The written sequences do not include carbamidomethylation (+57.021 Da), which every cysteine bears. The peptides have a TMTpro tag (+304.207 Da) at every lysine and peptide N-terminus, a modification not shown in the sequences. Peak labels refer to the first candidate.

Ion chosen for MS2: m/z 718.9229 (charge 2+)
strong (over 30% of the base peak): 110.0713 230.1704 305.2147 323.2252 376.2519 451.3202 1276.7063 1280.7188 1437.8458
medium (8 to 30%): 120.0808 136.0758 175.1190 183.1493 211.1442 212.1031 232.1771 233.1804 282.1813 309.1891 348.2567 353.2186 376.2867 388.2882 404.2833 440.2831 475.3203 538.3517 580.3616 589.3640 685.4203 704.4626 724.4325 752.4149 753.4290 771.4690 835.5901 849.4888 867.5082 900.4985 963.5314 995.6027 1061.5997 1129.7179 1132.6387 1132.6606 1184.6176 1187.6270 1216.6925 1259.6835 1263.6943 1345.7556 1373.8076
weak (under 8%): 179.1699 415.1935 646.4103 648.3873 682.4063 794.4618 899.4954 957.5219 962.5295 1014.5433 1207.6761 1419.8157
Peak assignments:
451.3202: y_1 +K
538.3517: y_2 +S
685.4203: y_3 +F
962.5295: y_5 +NY
1061.5997: y_6 +V
376.2519: b_1 +A
475.3203: b_2 +V
589.3640: b_3 +N
899.4954: b_5 +YF
348.2567: a_1
120.0808: F immonium
136.0758: Y immonium
305.2147: whole tag
Best hit: AVNYFSK [near certain]
Modifications: only the fixed ones | Elemental formula: C55[13C]14H107N11[15N]4O17 | Monoisotopic mass: 1435.8320 Da | Explained intensity: 25% | Source protein: Clathrin heavy chain 1 (Cltc, P11442) | Location: 1435-1441 | Taxon: Rattus norvegicus | Measured neutral mass: 1435.831 Da

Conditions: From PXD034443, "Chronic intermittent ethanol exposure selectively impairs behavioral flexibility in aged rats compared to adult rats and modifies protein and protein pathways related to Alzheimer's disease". The sample was obtained from Rattus norvegicus. Recorded for this sample: material: hippocampus; time: aged (70 weeks old at start); tmt mix: ethanol gavage and water gavage rats; fraction: 16. Digestion of the proteins employed trypsin. Analysis was carried out on Q Exactive HF.